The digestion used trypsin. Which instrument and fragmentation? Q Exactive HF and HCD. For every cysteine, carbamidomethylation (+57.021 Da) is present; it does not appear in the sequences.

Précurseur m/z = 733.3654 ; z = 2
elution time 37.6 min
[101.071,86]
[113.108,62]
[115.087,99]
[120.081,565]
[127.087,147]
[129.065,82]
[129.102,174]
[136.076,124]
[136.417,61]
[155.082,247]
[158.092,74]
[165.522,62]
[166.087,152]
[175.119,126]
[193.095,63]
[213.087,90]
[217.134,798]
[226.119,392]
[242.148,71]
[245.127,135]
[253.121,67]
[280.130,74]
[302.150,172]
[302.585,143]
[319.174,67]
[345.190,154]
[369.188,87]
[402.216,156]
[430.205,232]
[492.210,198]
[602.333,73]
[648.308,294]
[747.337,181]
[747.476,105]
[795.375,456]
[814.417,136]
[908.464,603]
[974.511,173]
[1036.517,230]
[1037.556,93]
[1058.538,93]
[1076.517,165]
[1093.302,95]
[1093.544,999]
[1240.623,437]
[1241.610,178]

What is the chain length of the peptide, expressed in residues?
13 residues in total.

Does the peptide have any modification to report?
No, nothing to report.

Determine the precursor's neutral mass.
In daltons, 1464.716, from (m/z − 1.00728) × 2.

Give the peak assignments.
y1 166.087
y2 280.130
y4 492.210
y5 648.308
y6 795.375
y7 908.464
y8 1036.517
y9 1093.544
y10 1240.623
b2 129.065
b3 226.119
b5 430.205
b9 974.511
y9-NH3 1076.517
a2 101.071
a5 402.216
int GP-CO 127.087
int GP 155.082
int PD 213.087
int PF-CO 217.134
int QL 242.148
int PF 245.127
int GPF 302.150
int RPD 369.188
F immonium 120.081

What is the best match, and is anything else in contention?
AGPFGQLFRPDNF, very high

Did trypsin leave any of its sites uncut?
Count: 0.

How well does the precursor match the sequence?
m/z calculated: 733.3648. Resulting error: +0.9 ppm.

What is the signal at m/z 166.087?
The m/z 166.087 peak is y1, meaning the last residue (F), charge 1+.

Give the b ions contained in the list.
b2, b3, b5 and b9.